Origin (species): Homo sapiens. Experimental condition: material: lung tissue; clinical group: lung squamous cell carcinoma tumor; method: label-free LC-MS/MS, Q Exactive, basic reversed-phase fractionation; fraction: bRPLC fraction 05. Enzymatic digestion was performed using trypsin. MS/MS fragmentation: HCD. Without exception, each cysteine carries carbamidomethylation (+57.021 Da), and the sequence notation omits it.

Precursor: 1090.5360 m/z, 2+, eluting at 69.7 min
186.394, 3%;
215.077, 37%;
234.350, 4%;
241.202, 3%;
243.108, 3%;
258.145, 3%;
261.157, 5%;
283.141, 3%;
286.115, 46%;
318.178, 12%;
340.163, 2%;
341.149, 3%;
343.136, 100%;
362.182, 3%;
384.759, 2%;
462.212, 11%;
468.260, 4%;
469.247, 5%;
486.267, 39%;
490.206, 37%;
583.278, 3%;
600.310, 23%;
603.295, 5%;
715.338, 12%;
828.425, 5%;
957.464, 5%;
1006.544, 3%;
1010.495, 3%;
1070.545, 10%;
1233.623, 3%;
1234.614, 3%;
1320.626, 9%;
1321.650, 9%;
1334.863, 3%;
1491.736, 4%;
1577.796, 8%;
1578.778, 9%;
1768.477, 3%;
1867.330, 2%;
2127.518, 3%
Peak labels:
* 261.157 = y2
* 318.178 = y3
* 486.267 = y5
* 600.310 = y6
* 715.338 = y7
* 828.425 = y8
* 957.464 = y9
* 1070.545 = y10
* 1233.623 = y11
* 1577.796 = y15
* 215.077 = b3
* 286.115 = b4
* 343.136 = b5
* 490.206 = b6
* 603.295 = b7
* 469.247 = y5-17
* 583.278 = y6-17
* 462.212 = a6
* 243.108 = internal-AGN
* 258.145 = internal-ISG
* 283.141 = internal-NPA
* 340.163 = internal-NPAG
Candidate sequences:
1) [Carbamyl]-GGGAGFISGLSYLELDNPAGNK (near certain)
Theoretical neutral mass: 2179.0546 Da; Mass error: +1.3 ppm; Cleavages seen: 14 of 21; Organism: Homo sapiens; Precursor neutral mass: 2179.057 Da; Residues the ladder does not order: G1-G3, S8-S11, P18-A19, N21-K22